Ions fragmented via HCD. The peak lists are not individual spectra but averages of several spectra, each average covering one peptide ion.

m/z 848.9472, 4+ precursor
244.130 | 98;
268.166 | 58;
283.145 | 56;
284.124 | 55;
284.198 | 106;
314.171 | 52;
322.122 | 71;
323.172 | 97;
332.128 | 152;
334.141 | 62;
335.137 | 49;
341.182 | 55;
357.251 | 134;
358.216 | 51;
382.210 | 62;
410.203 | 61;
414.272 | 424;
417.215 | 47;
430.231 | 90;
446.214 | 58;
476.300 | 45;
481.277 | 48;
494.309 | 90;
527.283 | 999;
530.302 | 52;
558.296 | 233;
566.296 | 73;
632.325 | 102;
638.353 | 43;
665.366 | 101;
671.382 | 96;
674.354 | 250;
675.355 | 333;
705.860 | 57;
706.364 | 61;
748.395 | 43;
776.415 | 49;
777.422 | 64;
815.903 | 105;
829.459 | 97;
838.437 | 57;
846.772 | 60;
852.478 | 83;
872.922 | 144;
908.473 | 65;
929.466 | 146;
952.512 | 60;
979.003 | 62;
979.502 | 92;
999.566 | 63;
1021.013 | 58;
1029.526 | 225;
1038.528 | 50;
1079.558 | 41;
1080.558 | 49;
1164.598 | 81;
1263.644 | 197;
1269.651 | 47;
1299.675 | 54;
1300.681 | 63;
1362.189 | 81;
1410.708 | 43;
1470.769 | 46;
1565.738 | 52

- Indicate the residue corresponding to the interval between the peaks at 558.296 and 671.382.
  A gap of 113.086 fits leucine or isoleucine (L/I), residue mass 113.084.

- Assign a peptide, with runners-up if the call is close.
  IIMAEIPSPLGNVTVINGYFPQGESRDHPIK (confidence 99%)

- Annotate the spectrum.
  558.296 -> b5 | 1029.526 -> y18^2 | 1263.644 -> y11 | 332.128 -> int. MAE | 929.466 -> y16^2 | 872.922 -> y15^2 | 357.251 -> y3 | 815.903 -> y14^2 | 632.325 -> y11^2 | 671.382 -> b6 | 979.502 -> y17^2 isotope | 494.309 -> y4 | 852.478 -> y7 | 1164.598 -> y21^2 | 566.296 -> int. PSPLGN | 382.210 -> int. PLGN | 979.003 -> y17^2 | 706.364 -> y12^2 isotope | 952.512 -> b9 | 846.772 -> y23^3 | 1021.013 -> y18-NH3^2 | 268.166 -> int. PLG | 705.860 -> y12^2 | 283.145 -> int. PQG | 314.171 -> int. AEI | 530.302 -> a5 | 358.216 -> b3 | 1038.528 -> y9 | 335.137 -> int. NGY | 481.277 -> int. PLGNV | 1269.651 -> y23^2 | 476.300 -> y4-H2O | 1410.708 -> y12

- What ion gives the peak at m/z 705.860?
  The peak at m/z 705.860 belongs to y12^2, i.e. the last 12 residues (FPQGESRDHPIK), charge 2+.